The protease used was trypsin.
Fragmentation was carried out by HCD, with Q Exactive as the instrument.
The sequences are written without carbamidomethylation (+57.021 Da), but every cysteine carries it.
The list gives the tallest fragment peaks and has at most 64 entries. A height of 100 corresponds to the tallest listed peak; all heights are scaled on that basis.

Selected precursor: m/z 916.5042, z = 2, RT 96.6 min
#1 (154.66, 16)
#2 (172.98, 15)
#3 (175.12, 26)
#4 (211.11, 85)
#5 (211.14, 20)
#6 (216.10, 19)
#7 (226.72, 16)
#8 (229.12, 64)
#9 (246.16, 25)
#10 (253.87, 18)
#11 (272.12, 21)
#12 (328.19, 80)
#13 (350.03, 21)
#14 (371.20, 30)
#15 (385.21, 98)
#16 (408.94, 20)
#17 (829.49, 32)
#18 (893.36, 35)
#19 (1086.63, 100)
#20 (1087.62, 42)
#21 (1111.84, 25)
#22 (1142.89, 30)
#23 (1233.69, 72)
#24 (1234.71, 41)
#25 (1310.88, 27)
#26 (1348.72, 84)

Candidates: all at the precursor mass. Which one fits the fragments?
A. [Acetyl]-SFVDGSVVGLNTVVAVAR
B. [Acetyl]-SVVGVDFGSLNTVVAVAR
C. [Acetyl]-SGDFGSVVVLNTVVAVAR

It is B, [Acetyl]-SVVGVDFGSLNTVVAVAR.

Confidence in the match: good, 90%
Fragment assignments: y1 at 175.12, b2-H2O at 211.11, internal NT at 216.10, b2 at 229.12, y2 at 246.16, internal GVD at 272.12, b3 at 328.19, internal VGVD at 371.20, b4 at 385.21, y8 at 829.49, y11 at 1086.63, y12 at 1233.69, y13 at 1348.72